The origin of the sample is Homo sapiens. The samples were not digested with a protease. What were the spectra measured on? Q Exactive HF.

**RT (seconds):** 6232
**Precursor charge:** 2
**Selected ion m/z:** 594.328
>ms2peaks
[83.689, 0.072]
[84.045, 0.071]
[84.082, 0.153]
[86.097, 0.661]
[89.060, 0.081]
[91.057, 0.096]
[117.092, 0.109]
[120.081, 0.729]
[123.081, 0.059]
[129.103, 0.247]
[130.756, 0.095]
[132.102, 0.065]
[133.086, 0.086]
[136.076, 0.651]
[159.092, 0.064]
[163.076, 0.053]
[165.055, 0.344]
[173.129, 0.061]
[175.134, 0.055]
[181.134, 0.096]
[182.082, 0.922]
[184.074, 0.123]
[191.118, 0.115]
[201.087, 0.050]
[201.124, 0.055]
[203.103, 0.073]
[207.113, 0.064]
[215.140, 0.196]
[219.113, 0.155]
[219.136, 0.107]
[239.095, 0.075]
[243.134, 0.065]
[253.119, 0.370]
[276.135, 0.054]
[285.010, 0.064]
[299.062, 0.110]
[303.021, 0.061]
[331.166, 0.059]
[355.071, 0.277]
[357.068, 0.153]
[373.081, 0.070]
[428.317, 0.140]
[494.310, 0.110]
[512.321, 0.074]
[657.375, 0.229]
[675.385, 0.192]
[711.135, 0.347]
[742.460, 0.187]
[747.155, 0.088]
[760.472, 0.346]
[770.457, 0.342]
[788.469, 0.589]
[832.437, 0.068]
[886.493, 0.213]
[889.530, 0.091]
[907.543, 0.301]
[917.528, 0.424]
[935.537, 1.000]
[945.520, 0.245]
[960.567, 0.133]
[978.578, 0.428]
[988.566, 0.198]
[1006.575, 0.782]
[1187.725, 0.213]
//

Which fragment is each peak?
182.082: y1, 253.119: y2, 832.437: y6, 945.520: y7, 243.134: b2, 512.321: b4, 675.385: b5, 788.469: b6, 935.537: b7, 1006.575: b8, 494.310: b4-H2O, 657.375: b5-H2O, 770.457: b6-H2O, 917.528: b7-H2O, 988.566: b8-H2O, 215.140: a2, 760.472: a6, 907.543: a7, 978.578: a8, 191.118: internal FA-CO, 219.113: internal FA, 84.045: imm. E-H2O, 86.097: imm. L/I, 120.081: imm. F, 136.076: imm. Y

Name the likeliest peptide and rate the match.
EIIRYIFAY 0.99

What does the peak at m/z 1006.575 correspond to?
The ion b8 accounts for m/z 1006.575: the first 8 residues (EIIRYIFA), charge 1+.

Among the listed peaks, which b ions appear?
b2, b4, b5, b6, b7 and b8.

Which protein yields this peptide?
Hematopoietic prostaglandin D synthase (HPGDS, O60760), residues 16 to 24.

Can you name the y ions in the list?
y1, y2, y6 and y7.